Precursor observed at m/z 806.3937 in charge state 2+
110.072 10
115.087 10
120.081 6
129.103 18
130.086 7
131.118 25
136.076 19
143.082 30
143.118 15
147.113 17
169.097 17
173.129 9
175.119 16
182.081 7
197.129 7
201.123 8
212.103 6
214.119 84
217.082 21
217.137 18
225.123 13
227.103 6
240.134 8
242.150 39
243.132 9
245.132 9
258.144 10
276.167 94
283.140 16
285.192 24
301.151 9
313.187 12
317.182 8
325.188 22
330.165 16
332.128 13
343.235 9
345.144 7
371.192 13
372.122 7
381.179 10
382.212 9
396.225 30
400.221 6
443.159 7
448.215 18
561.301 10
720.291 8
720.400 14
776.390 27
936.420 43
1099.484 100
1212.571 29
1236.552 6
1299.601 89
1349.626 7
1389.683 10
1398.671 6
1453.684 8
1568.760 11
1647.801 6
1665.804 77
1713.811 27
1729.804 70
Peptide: AAAVSIYC[+57.0215]SQIGDTR
Chance of being right: 0.99
Formula: C67H110N20O24S
Monoisotopic mass: 1610.7723 Da
Precursor error: +0.4 ppm
Intensity explained: 54%
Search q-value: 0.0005
Order not shown by the fragments: S9-Q10, G12-D13
Marked peaks:
m/z 1099.484: y9
m/z 276.167: y2
m/z 1299.601: y11
m/z 214.119: b3
m/z 936.420: y8
m/z 242.150: internal QI
m/z 143.082: b2
m/z 1212.571: y10
m/z 776.390: y7
m/z 285.192: a4
m/z 217.082: internal DT
m/z 136.076: imm. Y
m/z 448.215: y4
m/z 175.119: y1
m/z 313.187: b4
m/z 115.087: a2
m/z 258.144: internal AVS
m/z 561.301: y5
m/z 382.212: b5-H2O
m/z 173.129: internal SI-CO
m/z 201.123: internal SI
m/z 240.134: internal AVS-H2O
m/z 400.221: b5
m/z 1398.671: y12

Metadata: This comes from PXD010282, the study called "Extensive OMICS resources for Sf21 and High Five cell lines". The study covers Spodoptera frugiperda and Trichoplusia ni. Conditions of this sample: strain: Sf21; material: cells; extract: tryptic peptides, high pH reversed-phase prefractionated; method: MaxQuant Andromeda peak list, HCD FTMS. The peptides result from digestion with trypsin. Processing: isotope clusters collapsed and converted to charge 1; other peaks left as measured.